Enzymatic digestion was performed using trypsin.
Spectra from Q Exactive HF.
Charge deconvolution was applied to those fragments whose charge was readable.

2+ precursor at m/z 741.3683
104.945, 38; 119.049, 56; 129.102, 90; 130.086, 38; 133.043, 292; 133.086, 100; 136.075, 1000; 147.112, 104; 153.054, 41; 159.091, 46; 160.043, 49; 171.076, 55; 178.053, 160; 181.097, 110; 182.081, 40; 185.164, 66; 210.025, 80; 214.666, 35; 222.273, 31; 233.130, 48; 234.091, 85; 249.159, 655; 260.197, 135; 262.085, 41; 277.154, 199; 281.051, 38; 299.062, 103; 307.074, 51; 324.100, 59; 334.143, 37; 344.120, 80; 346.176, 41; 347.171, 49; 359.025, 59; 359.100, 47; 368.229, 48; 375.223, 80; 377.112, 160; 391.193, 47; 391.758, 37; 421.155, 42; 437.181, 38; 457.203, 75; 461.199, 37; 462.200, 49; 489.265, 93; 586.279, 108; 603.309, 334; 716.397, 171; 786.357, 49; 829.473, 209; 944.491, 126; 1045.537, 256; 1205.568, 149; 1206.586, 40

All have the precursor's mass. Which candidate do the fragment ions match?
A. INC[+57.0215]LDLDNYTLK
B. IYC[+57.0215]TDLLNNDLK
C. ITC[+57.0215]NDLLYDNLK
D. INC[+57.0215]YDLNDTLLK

B = IYC[+57.0215]TDLLNNDLK. Number of matched b and y ions: 2 for A, 12 for B, 3 for C and 2 for D.

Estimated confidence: 99%
Interpreted peaks:
136.075  imm Y
249.159  a2
603.309  y5
133.043  imm C(cam)
1045.537  y9
829.473  y7
277.154  b2
716.397  y6
377.112  int. C[+57.0215]TD
1205.568  y10
260.197  y2
944.491  y8
586.279  y5-NH3
147.112  y1
489.265  y4
129.102  y1-H2O
234.091  int. C[+57.0215]T-CO
344.120  int. NND
375.223  y3
457.203  int. LNND
324.100  int. YC[+57.0215]
359.100  int. C[+57.0215]TD-H2O
262.085  int. C[+57.0215]T
437.181  b3
130.086  y1-NH3